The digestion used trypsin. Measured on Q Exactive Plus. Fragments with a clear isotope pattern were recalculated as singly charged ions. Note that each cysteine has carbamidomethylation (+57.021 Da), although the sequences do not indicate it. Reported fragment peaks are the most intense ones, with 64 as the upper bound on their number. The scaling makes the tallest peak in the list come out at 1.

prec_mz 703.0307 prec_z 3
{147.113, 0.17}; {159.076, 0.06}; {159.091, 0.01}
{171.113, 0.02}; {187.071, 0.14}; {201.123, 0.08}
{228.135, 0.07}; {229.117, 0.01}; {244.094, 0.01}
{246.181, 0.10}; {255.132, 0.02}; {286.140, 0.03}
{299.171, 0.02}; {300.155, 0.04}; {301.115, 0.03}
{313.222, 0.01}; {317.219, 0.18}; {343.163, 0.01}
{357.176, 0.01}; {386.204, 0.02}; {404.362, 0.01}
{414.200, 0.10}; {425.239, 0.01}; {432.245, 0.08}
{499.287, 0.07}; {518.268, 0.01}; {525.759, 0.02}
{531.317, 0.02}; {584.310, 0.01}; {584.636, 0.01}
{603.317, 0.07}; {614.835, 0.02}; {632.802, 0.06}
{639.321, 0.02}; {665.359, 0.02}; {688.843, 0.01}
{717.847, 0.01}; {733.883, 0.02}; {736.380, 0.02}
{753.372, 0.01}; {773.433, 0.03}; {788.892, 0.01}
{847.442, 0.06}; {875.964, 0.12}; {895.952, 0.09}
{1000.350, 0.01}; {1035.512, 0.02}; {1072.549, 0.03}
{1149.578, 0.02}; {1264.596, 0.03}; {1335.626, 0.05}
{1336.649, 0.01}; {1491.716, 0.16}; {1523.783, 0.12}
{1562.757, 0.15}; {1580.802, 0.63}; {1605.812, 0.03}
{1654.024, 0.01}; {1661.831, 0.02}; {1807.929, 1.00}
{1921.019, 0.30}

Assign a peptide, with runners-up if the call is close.
  ADIGGIGGHTRPSDELVDAVK, high

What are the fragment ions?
[(147.11, "y1"), (159.08, "a2"), (171.11, "int. IG"), (187.07, "b2"), (201.12, "int. DI-CO"), (228.14, "int. IGG"), (229.12, "int. DI"), (246.18, "y2"), (286.14, "int. DIG"), (300.16, "b3"), (317.22, "y3"), (343.16, "int. DIGG"), (357.18, "b4"), (386.20, "a5"), (414.20, "b5"), (432.25, "y4"), (518.27, "b11^2+"), (531.32, "y5"), (584.31, "b7"), (603.32, "y18^3+"), (614.84, "y11^2+"), (665.36, "y12^2+"), (733.88, "y13^2+"), (773.43, "y7"), (788.89, "b16^2+"), (847.44, "y16^2+"), (875.96, "y17^2+"), (895.95, "b18^2+"), (1072.55, "y10"), (1523.78, "y14"), (1580.80, "y15"), (1807.93, "y18"), (1921.02, "y19")]